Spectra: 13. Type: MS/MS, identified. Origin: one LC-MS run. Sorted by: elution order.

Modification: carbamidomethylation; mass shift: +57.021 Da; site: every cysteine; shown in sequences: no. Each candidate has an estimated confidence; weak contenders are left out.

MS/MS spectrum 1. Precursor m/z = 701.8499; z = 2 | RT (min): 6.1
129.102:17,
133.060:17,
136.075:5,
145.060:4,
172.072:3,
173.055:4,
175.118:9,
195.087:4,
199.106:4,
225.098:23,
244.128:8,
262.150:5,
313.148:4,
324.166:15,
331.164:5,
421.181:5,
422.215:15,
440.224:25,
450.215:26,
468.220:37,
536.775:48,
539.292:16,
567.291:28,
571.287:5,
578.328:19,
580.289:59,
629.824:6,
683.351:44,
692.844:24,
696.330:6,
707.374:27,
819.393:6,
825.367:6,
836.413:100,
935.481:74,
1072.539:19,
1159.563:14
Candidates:
1. SGVSHVEEKTSSR, probability 0.99
Precursor mass error: +0.3 ppm
Intensity explained: 84%
Backbone bonds with an ion: 9 of 12
Observed mass: 1401.685 Da
Fragment annotation: b2 (145.060) | y1 (175.118) | internal SH (225.098) | b3 (244.128) | y2 (262.150) | b4-H2O (313.148) | internal VSH (324.166) | b4 (331.164) | a5 (440.224) | b5-H2O (450.215) | b5 (468.220) | y9(2+) (536.775) | a6 (539.292) | b6 (567.291) | b11(2+) (571.287) | y5 (578.328) | y10(2+) (580.289) | y11(2+) (629.824) | p-H2O(2+) (692.844) | b7 (696.330) | y6 (707.374) | y7-NH3 (819.393) | b8 (825.367) | y7 (836.413) | y8 (935.481) | y9 (1072.539) | y10 (1159.563)

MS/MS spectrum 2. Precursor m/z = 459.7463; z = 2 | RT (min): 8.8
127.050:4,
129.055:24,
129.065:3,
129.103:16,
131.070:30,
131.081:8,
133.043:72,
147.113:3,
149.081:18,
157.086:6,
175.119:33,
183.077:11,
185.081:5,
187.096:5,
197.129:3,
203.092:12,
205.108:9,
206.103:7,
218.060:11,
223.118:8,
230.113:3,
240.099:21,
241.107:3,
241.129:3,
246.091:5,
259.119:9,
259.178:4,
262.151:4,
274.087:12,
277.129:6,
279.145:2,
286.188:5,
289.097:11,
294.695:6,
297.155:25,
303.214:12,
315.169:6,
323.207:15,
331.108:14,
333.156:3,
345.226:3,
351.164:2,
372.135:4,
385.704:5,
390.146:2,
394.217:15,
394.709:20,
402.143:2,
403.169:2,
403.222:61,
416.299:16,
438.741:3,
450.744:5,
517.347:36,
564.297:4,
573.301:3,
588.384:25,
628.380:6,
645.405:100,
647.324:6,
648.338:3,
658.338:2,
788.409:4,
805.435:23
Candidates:
1. [Acetyl]-ACGATLKR, probability 0.99
Precursor mass error: +3.0 ppm
Intensity explained: 64%
Backbone bonds with an ion: 7 of 7
Observed mass: 917.478 Da
Fragment annotation: internal GA (129.065) | imm. C(cam) (133.043) | y1 (175.119) | internal CG (218.060) | internal GAT (230.113) | a2 (246.091) | y4(2+) (259.178) | b2 (274.087) | y2-NH3 (286.188) | internal CGA (289.097) | y5(2+) (294.695) | y2 (303.214) | y6(2+) (323.207) | b3 (331.108) | internal CGAT (390.146) | y7-H2O(2+) (394.217) | y7-NH3(2+) (394.709) | b4 (402.143) | y7(2+) (403.222) | y3 (416.299) | p-H2O(2+) (450.744) | y4 (517.347) | y5 (588.384) | y6-NH3 (628.380) | y6 (645.405) | y7-NH3 (788.409) | y7 (805.435)

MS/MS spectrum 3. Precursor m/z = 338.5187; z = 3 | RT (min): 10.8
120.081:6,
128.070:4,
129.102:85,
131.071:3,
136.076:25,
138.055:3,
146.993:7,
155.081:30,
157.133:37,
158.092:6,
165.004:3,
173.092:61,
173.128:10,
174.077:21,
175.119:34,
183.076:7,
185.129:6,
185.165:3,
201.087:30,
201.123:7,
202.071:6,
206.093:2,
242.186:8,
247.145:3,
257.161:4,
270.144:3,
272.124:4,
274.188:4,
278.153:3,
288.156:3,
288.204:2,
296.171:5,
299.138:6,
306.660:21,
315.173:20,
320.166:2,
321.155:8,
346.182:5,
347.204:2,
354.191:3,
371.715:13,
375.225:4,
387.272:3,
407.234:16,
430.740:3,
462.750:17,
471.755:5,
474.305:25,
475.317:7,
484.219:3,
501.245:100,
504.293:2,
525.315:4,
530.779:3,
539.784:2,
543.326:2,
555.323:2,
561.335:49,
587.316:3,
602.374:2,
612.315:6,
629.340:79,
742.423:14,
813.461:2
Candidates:
1. AEALKYYR, probability 0.99
Precursor mass error: +0.1 ppm
Intensity explained: 60%
Backbone bonds with an ion: 6 of 7
Observed mass: 1012.534 Da
Fragment annotation: imm. Y (136.076) | internal AL-CO (157.133) | y1-NH3 (158.092) | a2 (173.092) | y1 (175.119) | b2-H2O (183.076) | internal AL (185.129) | b2 (201.087) | internal LK (242.186) | b3 (272.124) | y4-NH3(2+) (306.660) | y4(2+) (315.173) | y2-NH3 (321.155) | y5(2+) (371.715) | y6(2+) (407.234) | y7-H2O(2+) (462.750) | y7(2+) (471.755) | y3-NH3 (484.219) | y3 (501.245) | y4-NH3 (612.315) | y4 (629.340) | y5 (742.423) | y6 (813.461)

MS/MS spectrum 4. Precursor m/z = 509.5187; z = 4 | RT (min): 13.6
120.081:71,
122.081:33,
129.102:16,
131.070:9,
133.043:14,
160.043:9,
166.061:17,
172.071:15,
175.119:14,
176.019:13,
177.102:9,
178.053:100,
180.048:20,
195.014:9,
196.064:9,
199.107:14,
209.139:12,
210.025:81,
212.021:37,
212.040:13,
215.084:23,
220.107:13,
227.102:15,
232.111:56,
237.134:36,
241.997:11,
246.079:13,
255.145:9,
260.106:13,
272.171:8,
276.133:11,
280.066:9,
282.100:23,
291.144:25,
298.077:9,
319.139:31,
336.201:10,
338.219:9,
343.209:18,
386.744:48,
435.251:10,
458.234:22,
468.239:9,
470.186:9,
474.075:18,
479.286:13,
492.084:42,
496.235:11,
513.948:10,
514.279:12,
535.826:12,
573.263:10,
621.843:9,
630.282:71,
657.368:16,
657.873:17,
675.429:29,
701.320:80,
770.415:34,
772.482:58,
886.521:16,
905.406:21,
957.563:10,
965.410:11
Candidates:
1. CVVHPEAGDLANPPKKFR, probability 0.99
Precursor mass error: -0.6 ppm
Intensity explained: 36%
Backbone bonds with an ion: 10 of 17
Observed mass: 2034.046 Da
Fragment annotation: imm. F (120.081) | a1 (133.043) | y1 (175.119) | a2 (232.111) | b2 (260.106) | internal VVH (336.201) | y5(2+) (338.219) | y6(2+) (386.744) | y7-NH3(2+) (435.251) | a4 (468.239) | internal PEAGD (470.186) | y8(2+) (479.286) | b4 (496.235) | y14(3+) (513.948) | y14(3+) iso1 (514.279) | y9(2+) (535.826) | y11(2+) (621.843) | y12(2+) (657.368) | y12(2+) iso1 (657.873) | y5 (675.429) | y14(2+) (770.415) | y6 (772.482) | y7 (886.521) | y8 (957.563) | b9 (965.410)

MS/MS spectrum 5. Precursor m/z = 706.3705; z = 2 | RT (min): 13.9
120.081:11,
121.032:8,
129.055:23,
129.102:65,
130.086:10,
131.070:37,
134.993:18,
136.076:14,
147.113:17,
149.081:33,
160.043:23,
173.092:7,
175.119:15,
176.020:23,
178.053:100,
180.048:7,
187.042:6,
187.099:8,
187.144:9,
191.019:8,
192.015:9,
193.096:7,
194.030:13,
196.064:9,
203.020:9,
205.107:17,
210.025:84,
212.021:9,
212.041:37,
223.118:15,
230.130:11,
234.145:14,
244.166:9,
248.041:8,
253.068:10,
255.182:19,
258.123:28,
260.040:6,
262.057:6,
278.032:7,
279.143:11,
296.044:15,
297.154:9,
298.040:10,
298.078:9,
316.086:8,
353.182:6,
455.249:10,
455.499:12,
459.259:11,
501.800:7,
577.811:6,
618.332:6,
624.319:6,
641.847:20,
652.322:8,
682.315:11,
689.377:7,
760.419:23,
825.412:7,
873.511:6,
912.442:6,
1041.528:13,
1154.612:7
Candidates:
1. AWLSGHPSQTISK, probability 0.90
Precursor mass error: +0.6 ppm
Intensity explained: 20%
Backbone bonds with an ion: 5 of 12
Observed mass: 1410.726 Da
Fragment annotation: y1-H2O (129.102) | y1-NH3 (130.086) | y1 (147.113) | a2 (230.130) | y2 (234.145) | b2 (258.123) | y11(2+) (577.811) | b6 (652.322) | y7 (760.419) | y10 (1041.528) | y11 (1154.612)

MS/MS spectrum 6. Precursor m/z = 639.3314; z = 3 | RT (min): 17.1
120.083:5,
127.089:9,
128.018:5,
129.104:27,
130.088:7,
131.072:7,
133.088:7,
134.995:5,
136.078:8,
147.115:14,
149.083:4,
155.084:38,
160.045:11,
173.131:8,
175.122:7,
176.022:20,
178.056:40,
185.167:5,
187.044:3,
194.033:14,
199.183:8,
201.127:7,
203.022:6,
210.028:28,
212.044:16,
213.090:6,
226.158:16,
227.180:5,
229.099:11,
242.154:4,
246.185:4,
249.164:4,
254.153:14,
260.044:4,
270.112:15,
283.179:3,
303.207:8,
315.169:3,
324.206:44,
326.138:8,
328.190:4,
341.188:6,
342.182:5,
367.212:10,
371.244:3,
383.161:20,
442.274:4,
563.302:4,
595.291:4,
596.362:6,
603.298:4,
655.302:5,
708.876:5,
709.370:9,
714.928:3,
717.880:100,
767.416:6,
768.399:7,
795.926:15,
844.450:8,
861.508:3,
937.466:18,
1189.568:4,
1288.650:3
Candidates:
1. [Acetyl]-ADPGVPGRYESGTGNLGVK, probability 0.90
Precursor mass error: +15.0 ppm
Intensity explained: 42%
Backbone bonds with an ion: 7 of 18
Observed mass: 1914.972 Da
Fragment annotation: y1-H2O (129.104) | y1-NH3 (130.088) | imm. Y (136.078) | y1 (147.115) | y2 (246.185) | internal PGV (254.153) | internal DPG (270.112) | y3 (303.207) | b3 (326.138) | internal GNLG (342.182) | b4 (383.161) | y17(3+) (563.302) | internal PGRYE (603.298) | y14-H2O(2+) (708.876) | y14-NH3(2+) (709.370) | y14(2+) (717.880) | y15(2+) (767.416) | y16(2+) (795.926) | y17(2+) (844.450) | b9-H2O (937.466)

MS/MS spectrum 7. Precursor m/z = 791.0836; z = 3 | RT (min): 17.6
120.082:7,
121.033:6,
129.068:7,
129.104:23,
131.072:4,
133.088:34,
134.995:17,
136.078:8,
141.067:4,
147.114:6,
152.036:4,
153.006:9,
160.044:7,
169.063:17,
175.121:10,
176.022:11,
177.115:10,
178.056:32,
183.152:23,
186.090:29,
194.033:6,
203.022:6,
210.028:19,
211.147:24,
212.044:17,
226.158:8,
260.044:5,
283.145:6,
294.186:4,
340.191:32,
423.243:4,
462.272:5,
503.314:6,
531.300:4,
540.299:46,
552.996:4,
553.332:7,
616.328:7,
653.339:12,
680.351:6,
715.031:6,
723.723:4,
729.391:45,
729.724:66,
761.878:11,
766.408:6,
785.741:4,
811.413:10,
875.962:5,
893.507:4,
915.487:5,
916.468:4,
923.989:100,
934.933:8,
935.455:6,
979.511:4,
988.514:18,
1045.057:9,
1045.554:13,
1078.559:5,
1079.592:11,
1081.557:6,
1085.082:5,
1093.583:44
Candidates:
1. GQPLEPKVYTMGPPREELSSR, probability 0.90
Precursor mass error: +12.1 ppm
Intensity explained: 49%
Backbone bonds with an ion: 9 of 20
Observed mass: 2370.229 Da
Fragment annotation: imm. Y (136.078) | b2-NH3 (169.063) | y1 (175.121) | b2 (186.090) | b3 (283.145) | internal PLE (340.191) | y4 (462.272) | y12(2+) (680.351) | y19(3+) (729.391) | y19(3+) iso1 (729.724) | y13(2+) (761.878) | y14(2+) (811.413) | y16-NH3(2+) (915.487) | y16(2+) (923.989) | y17-H2O(2+) (979.511) | y17(2+) (988.514) | y18(2+) (1045.057) | y18(2+) iso1 (1045.554) | y19-NH3(2+) (1085.082) | y19(2+) (1093.583)

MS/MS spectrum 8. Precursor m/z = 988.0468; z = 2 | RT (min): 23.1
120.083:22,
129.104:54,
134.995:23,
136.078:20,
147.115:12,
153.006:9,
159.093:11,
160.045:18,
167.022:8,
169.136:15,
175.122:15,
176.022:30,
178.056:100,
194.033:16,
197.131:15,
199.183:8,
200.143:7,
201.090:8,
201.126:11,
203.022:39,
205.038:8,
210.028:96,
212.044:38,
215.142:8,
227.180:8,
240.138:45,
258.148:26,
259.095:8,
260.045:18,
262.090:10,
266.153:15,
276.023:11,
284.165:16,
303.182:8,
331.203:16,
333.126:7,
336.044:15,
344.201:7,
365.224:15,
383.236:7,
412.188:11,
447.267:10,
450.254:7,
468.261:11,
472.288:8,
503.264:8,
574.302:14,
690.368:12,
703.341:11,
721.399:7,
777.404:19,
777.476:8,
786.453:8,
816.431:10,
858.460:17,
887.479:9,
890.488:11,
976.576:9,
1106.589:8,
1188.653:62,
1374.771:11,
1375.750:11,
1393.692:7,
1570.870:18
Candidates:
1. GSIFPVSVPDAQPIVHPSK, probability 0.90
Precursor mass error: +10.9 ppm
Intensity explained: 32%
Backbone bonds with an ion: 9 of 18
Observed mass: 1974.079 Da
Fragment annotation: imm. F (120.083) | y1-H2O (129.104) | y1 (147.115) | b3-H2O (240.138) | b3 (258.148) | internal PVS-H2O (266.153) | internal PVS (284.165) | y3 (331.203) | internal FPV (344.201) | internal PVSV (383.236) | internal PDAQ (412.188) | y4-H2O (450.254) | y4 (468.261) | y7 (777.476) | y9 (976.576) | y11 (1188.653) | y13 (1374.771) | y15 (1570.870)

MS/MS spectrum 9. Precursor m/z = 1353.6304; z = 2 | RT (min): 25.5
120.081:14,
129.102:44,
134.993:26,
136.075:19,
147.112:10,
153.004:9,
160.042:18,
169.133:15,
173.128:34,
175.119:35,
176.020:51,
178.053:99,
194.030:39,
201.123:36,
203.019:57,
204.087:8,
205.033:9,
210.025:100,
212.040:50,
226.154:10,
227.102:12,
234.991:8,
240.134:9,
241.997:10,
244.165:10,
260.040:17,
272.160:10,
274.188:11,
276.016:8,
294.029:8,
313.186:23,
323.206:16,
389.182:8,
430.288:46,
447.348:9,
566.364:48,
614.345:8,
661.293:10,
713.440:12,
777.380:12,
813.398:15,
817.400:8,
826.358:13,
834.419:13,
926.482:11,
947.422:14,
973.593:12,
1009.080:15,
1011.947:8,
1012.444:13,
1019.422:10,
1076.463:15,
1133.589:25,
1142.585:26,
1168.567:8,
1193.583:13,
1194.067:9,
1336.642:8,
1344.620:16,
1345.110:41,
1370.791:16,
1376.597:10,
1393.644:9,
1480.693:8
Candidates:
1. IAQLEEELEEEQGNMEAMSDRVR, probability 0.99
Precursor mass error: +7.0 ppm
Intensity explained: 24%
Backbone bonds with an ion: 11 of 22
Observed mass: 2705.246 Da
Fragment annotation: y1 (175.119) | y2 (274.188) | b3 (313.186) | y3 (430.288) | y5-H2O (614.345) | b7 (813.398) | y7-NH3 (817.400) | y14(2+) (826.358) | y7 (834.419) | b8 (926.482) | y16(2+) (947.422) | y17(2+) (1011.947) | y17(2+) iso1 (1012.444) | y18(2+) (1076.463) | p-H2O(2+) (1344.620) | p-NH3(2+) (1345.110) | y12-NH3 (1376.597) | y12 (1393.644) | b13-H2O (1480.693)

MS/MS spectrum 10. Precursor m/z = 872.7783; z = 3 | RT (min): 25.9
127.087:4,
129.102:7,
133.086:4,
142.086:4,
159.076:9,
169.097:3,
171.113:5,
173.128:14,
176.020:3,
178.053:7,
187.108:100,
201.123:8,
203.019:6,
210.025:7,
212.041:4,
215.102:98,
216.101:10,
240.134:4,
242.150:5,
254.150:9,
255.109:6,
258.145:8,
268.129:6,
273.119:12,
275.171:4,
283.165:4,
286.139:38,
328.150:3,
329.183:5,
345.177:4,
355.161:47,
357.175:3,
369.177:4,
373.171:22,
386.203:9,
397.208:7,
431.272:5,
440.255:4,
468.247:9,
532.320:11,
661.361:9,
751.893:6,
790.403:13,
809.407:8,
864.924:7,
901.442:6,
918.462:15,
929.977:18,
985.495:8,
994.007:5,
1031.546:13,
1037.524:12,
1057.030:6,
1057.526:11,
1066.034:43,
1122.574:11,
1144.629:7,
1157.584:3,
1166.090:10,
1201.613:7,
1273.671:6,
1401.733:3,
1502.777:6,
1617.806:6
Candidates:
1. DVASLGSQLQDTQELLQEETRQK, probability 0.99
Precursor mass error: +3.5 ppm
Intensity explained: 88%
Backbone bonds with an ion: 19 of 22
Observed mass: 2615.313 Da
Fragment annotation: y1-H2O (129.102) | internal AS (159.076) | internal VA (171.113) | internal SL-CO (173.128) | a2 (187.108) | internal SL (201.123) | b2 (215.102) | internal QL (242.150) | internal GSQ-H2O (255.109) | a3 (258.145) | b3-H2O (268.129) | internal GSQ (273.119) | y2 (275.171) | b3 (286.139) | internal SQL (329.183) | a4 (345.177) | b4-H2O (355.161) | internal LQD (357.175) | b4 (373.171) | internal LGSQ (386.203) | y3 (431.272) | b5-H2O (468.247) | y4 (532.320) | y5 (661.361) | y12(2+) (751.893) | y6 (790.403) | y13(2+) (809.407) | y14-NH3(2+) (864.924) | y7-NH3 (901.442) | y7 (918.462) | y15(2+) (929.977) | y16-NH3(2+) (985.495) | y16(2+) (994.007) | y8 (1031.546) | y17(2+) (1037.524) | y18-H2O(2+) (1057.030) | y18-NH3(2+) (1057.526) | y18(2+) (1066.034) | y19(2+) (1122.574) | y9 (1144.629) | y20-NH3(2+) (1157.584) | y20(2+) (1166.090) | y21(2+) (1201.613) | y10 (1273.671) | y11 (1401.733) | y12 (1502.777) | y13 (1617.806)

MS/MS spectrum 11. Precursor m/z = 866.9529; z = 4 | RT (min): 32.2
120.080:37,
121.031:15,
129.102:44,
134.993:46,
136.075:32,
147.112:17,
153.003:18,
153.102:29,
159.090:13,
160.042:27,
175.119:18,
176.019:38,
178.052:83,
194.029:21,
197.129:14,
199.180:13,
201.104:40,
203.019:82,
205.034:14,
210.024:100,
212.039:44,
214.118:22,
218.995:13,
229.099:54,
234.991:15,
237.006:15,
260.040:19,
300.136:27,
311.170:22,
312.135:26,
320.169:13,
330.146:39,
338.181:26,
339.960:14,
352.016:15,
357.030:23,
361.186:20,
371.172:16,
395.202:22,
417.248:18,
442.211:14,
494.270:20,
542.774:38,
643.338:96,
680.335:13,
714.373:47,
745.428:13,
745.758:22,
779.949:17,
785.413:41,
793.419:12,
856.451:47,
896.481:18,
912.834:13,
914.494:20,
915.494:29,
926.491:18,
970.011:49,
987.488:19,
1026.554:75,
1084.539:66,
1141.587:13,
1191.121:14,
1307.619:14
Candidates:
1. SIHGVGELMTQVVLRGGGFLPMTPMAAAPEGNVK, probability 0.90
Precursor mass error: +1.3 ppm
Intensity explained: 47%
Backbone bonds with an ion: 16 of 33
Observed mass: 3463.782 Da
Fragment annotation: imm. F (120.080) | y1-H2O (129.102) | y1 (147.112) | internal GVG (214.118) | internal PMA (300.136) | internal AAAP (311.170) | internal PMT-H2O (312.135) | b3-H2O (320.169) | internal PMT (330.146) | b3 (338.181) | internal PMAA (371.172) | b4 (395.202) | y4 (417.248) | internal PMAAA (442.211) | b5 (494.270) | y11(2+) (542.774) | y6 (643.338) | b7 (680.335) | y7 (714.373) | y8 (785.413) | b8 (793.419) | y9 (856.451) | b18(2+) (896.481) | b19(2+) (970.011) | y10 (987.488) | b20(2+) (1026.554) | y11 (1084.539) | b23(2+) (1191.121)

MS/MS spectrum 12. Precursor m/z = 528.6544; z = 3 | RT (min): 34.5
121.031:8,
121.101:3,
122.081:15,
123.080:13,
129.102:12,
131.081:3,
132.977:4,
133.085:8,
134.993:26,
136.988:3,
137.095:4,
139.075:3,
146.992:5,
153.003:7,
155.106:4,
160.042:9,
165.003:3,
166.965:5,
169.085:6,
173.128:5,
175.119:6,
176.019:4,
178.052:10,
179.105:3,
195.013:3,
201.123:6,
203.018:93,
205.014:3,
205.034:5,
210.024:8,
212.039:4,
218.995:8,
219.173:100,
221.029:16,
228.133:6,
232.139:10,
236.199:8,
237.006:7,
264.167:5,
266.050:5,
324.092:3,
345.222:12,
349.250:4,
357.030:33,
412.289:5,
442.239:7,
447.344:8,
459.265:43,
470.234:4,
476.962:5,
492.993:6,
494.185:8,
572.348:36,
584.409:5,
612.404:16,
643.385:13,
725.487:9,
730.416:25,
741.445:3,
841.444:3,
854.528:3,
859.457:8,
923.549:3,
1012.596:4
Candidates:
1. LSIKGLIESALNLGR, probability 0.99
Precursor mass error: +0.5 ppm
Intensity explained: 31%
Backbone bonds with an ion: 10 of 14
Observed mass: 1582.941 Da
Fragment annotation: a2 (173.128) | y1 (175.119) | b2 (201.123) | y2 (232.139) | y3 (345.222) | internal IKGL (412.289) | y4-NH3 (442.239) | y4 (459.265) | y5 (572.348) | a6 (584.409) | b6 (612.404) | y6 (643.385) | b7 (725.487) | y7 (730.416) | y8-H2O (841.444) | b8 (854.528) | y8 (859.457) | b9-H2O (923.549) | b10 (1012.596)

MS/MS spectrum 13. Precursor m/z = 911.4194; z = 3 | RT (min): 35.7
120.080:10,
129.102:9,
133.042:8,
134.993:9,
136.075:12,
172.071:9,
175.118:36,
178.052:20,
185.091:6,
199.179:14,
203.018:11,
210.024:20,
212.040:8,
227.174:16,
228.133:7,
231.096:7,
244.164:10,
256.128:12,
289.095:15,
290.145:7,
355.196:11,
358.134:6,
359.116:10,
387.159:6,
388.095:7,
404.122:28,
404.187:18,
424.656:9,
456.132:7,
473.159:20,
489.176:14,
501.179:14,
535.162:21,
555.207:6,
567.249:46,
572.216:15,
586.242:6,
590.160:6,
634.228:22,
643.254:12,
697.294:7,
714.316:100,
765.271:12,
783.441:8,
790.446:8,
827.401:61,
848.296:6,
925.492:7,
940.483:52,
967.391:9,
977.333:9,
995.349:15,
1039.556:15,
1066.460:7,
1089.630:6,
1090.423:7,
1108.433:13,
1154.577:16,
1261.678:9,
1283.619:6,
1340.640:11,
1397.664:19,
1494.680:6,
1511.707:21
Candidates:
1. CQDMVMTELINGGEDVLIFYNDR, probability 0.99
Precursor mass error: +2.6 ppm
Intensity explained: 68%
Backbone bonds with an ion: 20 of 22
Observed mass: 2731.236 Da
Fragment annotation: imm. F (120.080) | a1 (133.042) | imm. Y (136.075) | internal NG (172.071) | y1 (175.118) | internal LI-CO (199.179) | internal LI (227.174) | internal IN (228.133) | internal TE (231.096) | b2 (289.095) | y2 (290.145) | internal NGGE (358.134) | internal GGED (359.116) | y3-NH3 (387.159) | b3 (404.122) | y3 (404.187) | b4 (535.162) | y4 (567.249) | b5 (634.228) | y5-NH3 (697.294) | y5 (714.316) | b6 (765.271) | y6 (827.401) | y7 (940.483) | b8 (995.349) | y8 (1039.556) | b9-H2O (1090.423) | b9 (1108.433) | y9 (1154.577) | y10 (1283.619) | y11 (1340.640) | y12 (1397.664) | y13-NH3 (1494.680) | y13 (1511.707)

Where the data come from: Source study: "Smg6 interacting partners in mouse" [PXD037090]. organism=Mus musculus. Conditions of this sample: material: testis lysate; treatment: immunoprecipitation with anti-SMG7. Cleavage enzyme: trypsin. Instrument: LTQ Orbitrap Elite, HCD.